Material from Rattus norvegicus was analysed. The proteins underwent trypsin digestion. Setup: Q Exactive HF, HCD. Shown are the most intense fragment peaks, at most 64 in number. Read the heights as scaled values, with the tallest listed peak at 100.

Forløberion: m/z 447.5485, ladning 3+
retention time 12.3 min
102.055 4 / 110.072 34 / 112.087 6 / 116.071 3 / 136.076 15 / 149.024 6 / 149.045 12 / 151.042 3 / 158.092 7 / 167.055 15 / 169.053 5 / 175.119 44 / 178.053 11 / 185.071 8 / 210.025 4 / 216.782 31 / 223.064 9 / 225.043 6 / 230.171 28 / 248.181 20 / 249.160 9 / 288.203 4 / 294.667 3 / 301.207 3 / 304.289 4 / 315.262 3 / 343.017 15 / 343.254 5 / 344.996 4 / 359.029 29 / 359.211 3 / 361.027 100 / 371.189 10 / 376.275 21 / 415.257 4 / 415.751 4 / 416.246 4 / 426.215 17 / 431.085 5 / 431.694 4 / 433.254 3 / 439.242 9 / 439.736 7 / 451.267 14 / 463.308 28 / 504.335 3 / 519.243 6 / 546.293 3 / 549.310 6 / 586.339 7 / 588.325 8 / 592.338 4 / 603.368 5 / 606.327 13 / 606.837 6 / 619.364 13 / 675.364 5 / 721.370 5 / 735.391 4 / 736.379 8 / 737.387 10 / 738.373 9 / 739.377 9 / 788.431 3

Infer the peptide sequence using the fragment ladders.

At charge 3+, a precursor m/z of 447.5485 gives a neutral mass of 1339.624 Da.

y ladder as read from the C-terminus, with water plus a proton (19.018) as the base:
y1 175.119: +156.101 = R
y2 288.203: +113.084 = L/I
y3 451.267: +163.064 = Y
y4 588.325: +137.058 = H
y5 675.364: +87.039 = S
The last y ion falls 665.27 short of MH+, which corresponds to a gap, not read here

Reading the b ions from the N-terminus, with a proton (1.007) as the start:
b1 359.211: +358.204 = E with the terminal +229.16
b2 519.243: +160.032 = C(+57.02)

b 519.243 plus y 675.364 differs from the neutral mass plus two protons by 147.03 = M(+15.99)

The sequence assigned to this spectrum is [TMT6plex]-EC[Carbamidomethyl]M[Oxidation]SHYLR, and its computed mass is 1339.622 Da. Note that the steps do not separate L from I.

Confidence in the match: very high, 99%
Matched peaks: immonium E at 102.055, immonium H at 110.072, immonium R-NH3 at 112.087, immonium Y at 136.076, y1-NH3 at 158.092, y1 at 175.119, tag ion at 230.171, y2 at 288.203, y4 2+ at 294.667, b1 at 359.211, precursor-CH4SO 3+ at 426.215, y3-H2O at 433.254, y3 at 451.267, b2 at 519.243, y4 at 588.325, y5 at 675.364